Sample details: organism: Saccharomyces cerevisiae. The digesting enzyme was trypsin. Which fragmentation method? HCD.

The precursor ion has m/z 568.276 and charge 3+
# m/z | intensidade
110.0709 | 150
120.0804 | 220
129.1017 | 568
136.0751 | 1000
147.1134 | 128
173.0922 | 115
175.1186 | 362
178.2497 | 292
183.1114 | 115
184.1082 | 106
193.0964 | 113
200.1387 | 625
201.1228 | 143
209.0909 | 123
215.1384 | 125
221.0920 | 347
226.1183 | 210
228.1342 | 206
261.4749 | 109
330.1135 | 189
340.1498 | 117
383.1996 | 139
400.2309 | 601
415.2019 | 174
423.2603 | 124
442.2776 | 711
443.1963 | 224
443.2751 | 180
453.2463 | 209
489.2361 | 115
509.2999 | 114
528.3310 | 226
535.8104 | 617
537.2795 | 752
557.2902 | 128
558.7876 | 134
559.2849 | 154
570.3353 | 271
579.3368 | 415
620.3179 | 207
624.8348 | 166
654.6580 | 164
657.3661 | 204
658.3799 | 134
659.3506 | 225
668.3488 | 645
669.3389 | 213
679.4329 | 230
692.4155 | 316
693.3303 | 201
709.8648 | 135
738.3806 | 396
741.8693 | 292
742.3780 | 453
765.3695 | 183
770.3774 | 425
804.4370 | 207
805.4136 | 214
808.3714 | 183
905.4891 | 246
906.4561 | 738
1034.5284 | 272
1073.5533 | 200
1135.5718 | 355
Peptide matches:
- YGM(ox)SITETFEKPQR, confident
Modified residues: oxidation on M3
Formula: C74H115N19O25S
Monoisotopic mass: 1701.8032 Da
Intensity explained: 39%
Cleavages seen: 12 of 13
Order not shown by the fragments: P12-Q13
Fragment assignments: 136.0751 immonium Y, 668.3488 y11^2, 400.2309 y3, 770.3774 y13^2, 738.3806 y13-64^2, 175.1186 y1, 1135.5718 y9, 221.0920 b2, 741.8693 y12^2, 1034.5284 y8, 905.4891 y7, 528.3310 y4, 659.3506 y11-18^2, 120.0804 immonium F, 453.2463 y7^2, 804.4370 y6, 657.3661 y5, 624.8348 y10^2, 559.2849 y9-18^2, 383.1996 y3-17, 709.8648 y12-64^2, 193.0964 a2